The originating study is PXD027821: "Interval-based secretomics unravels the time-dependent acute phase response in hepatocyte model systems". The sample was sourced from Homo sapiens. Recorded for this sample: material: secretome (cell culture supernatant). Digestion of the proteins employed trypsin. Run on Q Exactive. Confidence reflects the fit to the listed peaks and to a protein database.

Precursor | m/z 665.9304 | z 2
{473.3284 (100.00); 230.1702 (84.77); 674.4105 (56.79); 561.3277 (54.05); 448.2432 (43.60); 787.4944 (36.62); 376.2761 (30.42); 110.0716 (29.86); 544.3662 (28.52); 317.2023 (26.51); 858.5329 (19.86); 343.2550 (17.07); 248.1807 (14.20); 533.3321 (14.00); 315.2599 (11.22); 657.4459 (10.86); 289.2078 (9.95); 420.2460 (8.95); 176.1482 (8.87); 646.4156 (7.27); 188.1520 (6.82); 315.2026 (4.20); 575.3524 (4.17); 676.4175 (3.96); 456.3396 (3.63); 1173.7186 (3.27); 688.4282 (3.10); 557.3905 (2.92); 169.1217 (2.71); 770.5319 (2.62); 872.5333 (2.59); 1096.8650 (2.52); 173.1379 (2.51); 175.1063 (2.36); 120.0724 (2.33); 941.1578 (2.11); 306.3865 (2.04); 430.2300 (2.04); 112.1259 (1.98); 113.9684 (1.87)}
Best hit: [TMT6plex]-SMLLLAPK[TMT6plex]
Conf.: confident
Formula: C56[13C]8H113N11[15N]2O14S
Precursor error: +0.2 ppm
Intensity explained: 80%
Bonds covered: 7 of 7
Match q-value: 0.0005
Taxon: Homo sapiens
Order taken from the database: none
Peak identities: 230.17 -> whole tag | 289.21 -> a1 | 317.20 -> b1 | 376.28 -> y1 | 420.25 -> a2 | 430.23 -> b2-18 | 448.24 -> b2 | 473.33 -> y2 | 533.33 -> a3 | 544.37 -> y3 | 561.33 -> b3 | 646.42 -> a4 | 657.45 -> y4 | 674.41 -> b4 | 770.53 -> y5 | 787.49 -> b5 | 858.53 -> b6